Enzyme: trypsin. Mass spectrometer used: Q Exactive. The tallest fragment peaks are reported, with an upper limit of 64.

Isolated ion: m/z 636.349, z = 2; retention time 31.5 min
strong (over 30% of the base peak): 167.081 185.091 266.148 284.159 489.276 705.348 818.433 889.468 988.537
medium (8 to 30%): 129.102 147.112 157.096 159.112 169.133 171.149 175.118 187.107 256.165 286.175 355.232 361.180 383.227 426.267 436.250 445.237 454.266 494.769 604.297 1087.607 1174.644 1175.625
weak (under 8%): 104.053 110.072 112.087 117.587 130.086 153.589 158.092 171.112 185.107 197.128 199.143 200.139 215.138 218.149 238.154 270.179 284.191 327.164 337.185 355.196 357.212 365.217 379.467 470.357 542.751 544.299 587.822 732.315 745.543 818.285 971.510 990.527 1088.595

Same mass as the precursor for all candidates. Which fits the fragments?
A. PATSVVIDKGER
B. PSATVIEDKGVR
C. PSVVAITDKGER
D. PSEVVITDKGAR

C

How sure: very strong, 99%
Fragment ions: 112.087 Imm-R-17, 157.096 a2, 158.092 y1-17, 159.112 int. SV-28, 167.081 b2-18, 171.112 int. VA, 171.149 int. VV-28, 175.118 y1, 185.091 b2, 187.107 int. SV, 197.128 int. IT-18, 199.143 int. VV, 215.138 int. IT, 256.165 a3, 266.148 b3-18, 270.179 int. VVA, 284.159 b3, 286.175 int. SVV, 355.232 a4, 357.212 int. SVVA, 361.180 y3, 365.217 b4-18, 383.227 b4, 426.267 a5, 436.250 b5-18, 445.237 y8^2, 454.266 b5, 489.276 y4, 494.769 y9^2, 587.822 y11^2, 604.297 y5, 705.348 y6, 818.433 y7, 889.468 y8, 971.510 y9-17, 988.537 y9, 1087.607 y10, 1174.644 y11